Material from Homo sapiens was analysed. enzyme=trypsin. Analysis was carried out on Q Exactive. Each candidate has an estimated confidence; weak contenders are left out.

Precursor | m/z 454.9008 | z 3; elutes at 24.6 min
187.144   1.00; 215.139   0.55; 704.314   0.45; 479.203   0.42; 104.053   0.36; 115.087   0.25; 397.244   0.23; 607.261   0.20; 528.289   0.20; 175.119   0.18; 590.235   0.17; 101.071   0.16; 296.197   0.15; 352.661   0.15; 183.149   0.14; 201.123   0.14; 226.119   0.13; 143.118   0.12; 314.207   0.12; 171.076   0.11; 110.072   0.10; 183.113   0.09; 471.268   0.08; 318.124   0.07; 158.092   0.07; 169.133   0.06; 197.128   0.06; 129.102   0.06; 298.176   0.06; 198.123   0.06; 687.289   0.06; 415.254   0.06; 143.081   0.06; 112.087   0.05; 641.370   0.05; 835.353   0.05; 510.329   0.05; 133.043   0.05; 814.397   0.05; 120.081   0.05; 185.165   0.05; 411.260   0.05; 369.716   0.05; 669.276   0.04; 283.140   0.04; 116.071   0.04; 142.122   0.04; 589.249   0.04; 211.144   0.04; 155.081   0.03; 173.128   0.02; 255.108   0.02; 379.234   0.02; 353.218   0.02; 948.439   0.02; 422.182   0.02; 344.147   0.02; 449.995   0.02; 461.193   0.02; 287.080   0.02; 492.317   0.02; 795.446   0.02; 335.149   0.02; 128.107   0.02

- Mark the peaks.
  {"175.119": "y1", "335.149": "y2", "422.182": "y3", "479.203": "y4", "607.261": "y5", "704.314": "y6", "352.661": "y6++", "835.353": "y7", "948.439": "y8", "215.139": "b2", "314.207": "b3", "415.254": "b4", "158.092": "y1-NH3", "318.124": "y2-NH3", "461.193": "y4-H2O", "589.249": "y5-H2O", "590.235": "y5-NH3", "687.289": "y6-NH3", "344.147": "y6-NH3++", "197.128": "b2-H2O", "296.197": "b3-H2O", "397.244": "b4-H2O", "510.329": "b5-H2O", "641.370": "b6-H2O", "187.144": "a2", "173.128": "internal VT-CO", "183.113": "internal VT-H2O", "198.123": "internal PQ-CO", "201.123": "internal VT", "226.119": "internal PQ", "283.140": "internal PQG", "101.071": "imm(Q)", "104.053": "imm(M)", "112.087": "imm(R-NH3)", "133.043": "imm(C(cam))"}

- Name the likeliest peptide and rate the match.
  TLVTIMPQGSC[+57.0215]R
Match confidence: secure

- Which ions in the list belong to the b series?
  b2, b3 and b4.